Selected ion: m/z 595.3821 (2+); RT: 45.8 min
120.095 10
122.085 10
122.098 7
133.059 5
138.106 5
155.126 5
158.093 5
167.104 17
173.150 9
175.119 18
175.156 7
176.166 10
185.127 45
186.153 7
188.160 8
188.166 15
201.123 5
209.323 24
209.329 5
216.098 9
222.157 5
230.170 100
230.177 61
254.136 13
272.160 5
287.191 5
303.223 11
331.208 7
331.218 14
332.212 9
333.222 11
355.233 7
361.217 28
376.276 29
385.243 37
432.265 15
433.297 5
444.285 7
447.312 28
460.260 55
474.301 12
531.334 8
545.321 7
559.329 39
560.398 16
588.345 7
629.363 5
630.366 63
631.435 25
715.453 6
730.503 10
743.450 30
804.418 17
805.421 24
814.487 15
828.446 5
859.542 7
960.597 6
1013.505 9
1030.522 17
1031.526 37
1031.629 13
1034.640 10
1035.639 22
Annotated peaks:
| m/z | ion |
|---|---|
| 230.17 | cleaved tag |
| 303.22 | a1 |
| 331.22 | b1 |
| 355.23 | internal VALA |
| 376.28 | y1 |
| 432.27 | a2 |
| 447.31 | y2 |
| 460.26 | b2 |
| 531.33 | a3 |
| 559.33 | b3 |
| 560.40 | y3 |
| 630.37 | b4 |
| 631.44 | y4 |
| 715.45 | a5 |
| 730.50 | y5 |
| 743.45 | b5 |
| 814.49 | b6 |
| 859.54 | y6 |
Best match: (+229.16)-TEVALAK(+229.16) (very strong, 99%)
Modified residues: a TMT 6/10/11-plex tag on the N-terminus and a TMT 6/10/11-plex tag on K7 | Precursor mass error: +1.1 ppm | Intensity explained: 44% | Bonds covered: 6 of 6 | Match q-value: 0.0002 | Protein's organism: Homo sapiens | Order taken from the database: none

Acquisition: Sample species: Homo sapiens. Enzyme used for proteolysis: trypsin. Which instrument and fragmentation? Q Exactive HF and HCD.